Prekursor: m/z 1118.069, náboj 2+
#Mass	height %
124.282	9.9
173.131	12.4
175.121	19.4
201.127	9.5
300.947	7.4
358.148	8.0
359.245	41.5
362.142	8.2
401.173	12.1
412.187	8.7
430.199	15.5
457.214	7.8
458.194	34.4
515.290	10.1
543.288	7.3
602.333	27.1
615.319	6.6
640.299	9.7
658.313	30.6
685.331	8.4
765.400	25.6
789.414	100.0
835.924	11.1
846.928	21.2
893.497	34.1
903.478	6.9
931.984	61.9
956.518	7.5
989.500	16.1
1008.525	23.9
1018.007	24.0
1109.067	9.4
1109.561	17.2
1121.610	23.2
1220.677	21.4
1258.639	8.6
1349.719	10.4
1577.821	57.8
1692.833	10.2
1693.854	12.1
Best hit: SLGN[+0.9840]GIDPMEVIDKYGADALR
Match confidence: almost certain
Modified residues: deamidation on N4
Chemical formula: C96H155N25O34S
Intensity explained: 85%
Backbone bonds with an ion: 15 of 20
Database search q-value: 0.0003
Observed mass: 2234.123 Da
Residues the ladder does not order: S1-L2, P8-M9, G16-D18, A19-L20
Peak assignments: 175.121 = y1, 359.245 = y3, 602.333 = y6, 765.400 = y7, 893.497 = y8, 1008.525 = y9, 1121.610 = y10, 1220.677 = y11, 1349.719 = y12, 1577.821 = y14, 789.414 = y14^2, 846.928 = y15^2, 903.478 = y16^2, 931.984 = y17^2, 989.500 = y18^2, 1018.007 = y19^2, 201.127 = b2, 430.199 = b5, 543.288 = b6, 658.313 = b7, 412.187 = b5-18, 640.299 = b7-18, 173.131 = a2, 515.290 = a6, 1109.067 = precursor-18^2, 1109.561 = precursor-17^2, 358.148 = int. PME, 401.173 = int. N[+0.9840]GID, 457.214 = int. IDPM, 685.331 = int. PMEVID

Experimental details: The sample: material: bacterial cells; medium: meat simulation medium; time: exponential growth phase. Proteolysis was carried out with trypsin. The measurements used Q Exactive HF-X as the mass spectrometer and HCD for fragmentation.